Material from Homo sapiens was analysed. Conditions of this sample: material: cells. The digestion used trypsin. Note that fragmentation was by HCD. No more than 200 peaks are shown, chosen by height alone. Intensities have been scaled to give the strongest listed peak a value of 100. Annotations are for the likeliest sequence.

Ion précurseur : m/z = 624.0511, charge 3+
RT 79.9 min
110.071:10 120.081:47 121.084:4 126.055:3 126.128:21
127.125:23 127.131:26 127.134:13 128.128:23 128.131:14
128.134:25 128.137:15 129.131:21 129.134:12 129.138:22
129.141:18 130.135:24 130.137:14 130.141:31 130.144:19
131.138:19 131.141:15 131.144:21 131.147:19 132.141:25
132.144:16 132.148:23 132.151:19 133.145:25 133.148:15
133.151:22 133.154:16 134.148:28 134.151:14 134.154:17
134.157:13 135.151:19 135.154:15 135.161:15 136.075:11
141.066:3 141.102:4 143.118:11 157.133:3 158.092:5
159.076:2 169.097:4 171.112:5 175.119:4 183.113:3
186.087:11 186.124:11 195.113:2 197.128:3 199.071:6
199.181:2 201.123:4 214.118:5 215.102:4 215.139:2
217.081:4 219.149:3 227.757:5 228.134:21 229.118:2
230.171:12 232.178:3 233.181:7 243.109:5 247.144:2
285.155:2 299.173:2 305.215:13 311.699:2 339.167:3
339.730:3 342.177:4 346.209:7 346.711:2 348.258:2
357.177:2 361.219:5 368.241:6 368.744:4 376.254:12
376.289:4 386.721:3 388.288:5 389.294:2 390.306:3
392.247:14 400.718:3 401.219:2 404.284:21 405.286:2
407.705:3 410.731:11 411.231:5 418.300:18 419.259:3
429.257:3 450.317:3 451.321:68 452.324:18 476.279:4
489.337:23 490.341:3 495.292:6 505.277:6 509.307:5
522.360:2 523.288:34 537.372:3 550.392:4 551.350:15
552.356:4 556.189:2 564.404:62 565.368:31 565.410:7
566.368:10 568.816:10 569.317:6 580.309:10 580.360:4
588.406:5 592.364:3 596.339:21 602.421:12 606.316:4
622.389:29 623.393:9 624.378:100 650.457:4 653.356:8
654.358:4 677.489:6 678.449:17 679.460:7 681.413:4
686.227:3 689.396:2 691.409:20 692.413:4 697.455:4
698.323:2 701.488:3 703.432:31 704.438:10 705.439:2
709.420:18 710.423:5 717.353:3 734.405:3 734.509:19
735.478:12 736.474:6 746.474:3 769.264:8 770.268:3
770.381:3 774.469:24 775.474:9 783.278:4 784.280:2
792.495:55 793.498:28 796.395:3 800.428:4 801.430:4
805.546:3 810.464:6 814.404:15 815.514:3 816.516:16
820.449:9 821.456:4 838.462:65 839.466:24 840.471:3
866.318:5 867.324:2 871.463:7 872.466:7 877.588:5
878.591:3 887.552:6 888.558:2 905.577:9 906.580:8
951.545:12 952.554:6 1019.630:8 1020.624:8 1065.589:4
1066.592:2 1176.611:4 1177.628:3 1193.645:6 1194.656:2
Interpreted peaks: 451.321: y1; 564.404: y2; 677.489: y3; 734.509: y4; 805.546: y5; 404.284: b1; 551.350: b2; 622.389: b3; 709.420: b4; 838.462: b5; 951.545: b6; 1065.589: b7; 1193.645: b9; 691.409: b4-H2O; 820.449: b5-H2O; 1176.611: b9-NH3; 376.289: a1; 810.464: a5; 243.109: internal NAG; 299.173: internal LNA; 339.167: internal ELN-H2O; 357.177: internal ELN; 120.081: Imm-F; 305.215: whole tag; 126.128: reporter ion; 127.125: reporter ion; 127.131: reporter ion; 127.134: reporter ion; 128.128: reporter ion; 128.131: reporter ion; 128.134: reporter ion; 128.137: reporter ion; 129.131: reporter ion; 129.134: reporter ion; 129.138: reporter ion; 129.141: reporter ion; 130.135: reporter ion; 130.137: reporter ion; 130.141: reporter ion; 130.144: reporter ion; 131.138: reporter ion; 131.141: reporter ion; 131.144: reporter ion; 131.147: reporter ion; 132.141: reporter ion; 132.144: reporter ion; 132.148: reporter ion; 132.151: reporter ion; 133.145: reporter ion; 133.148: reporter ion; 133.151: reporter ion; 133.154: reporter ion; 134.148: reporter ion; 134.151: reporter ion; 134.154: reporter ion; 134.157: reporter ion; 135.151: reporter ion; 135.154: reporter ion; 135.161: reporter ion; 121.084: Imm-F M+1; 405.286: b1 M+1; 452.324: y1 M+1; 552.356: b2 M+1; 565.410: y2 M+1; 623.393: b3 M+1; 692.413: b4-H2O M+1; 710.423: b4 M+1; 821.456: b5-H2O M+1; 839.466: b5 M+1; 840.471: b5 M+2; 952.554: b6 M+1; 1066.592: b7 M+1; 1194.656: b9 M+1
Putative peptide: [TMTpro]-VFASELNAGIIK[TMTpro]
ID confidence: secure
Modifications: a TMTpro tag on the N-terminus and a TMTpro tag on K12
Matched intensity: 55%
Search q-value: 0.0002
Order not shown by the fragments: none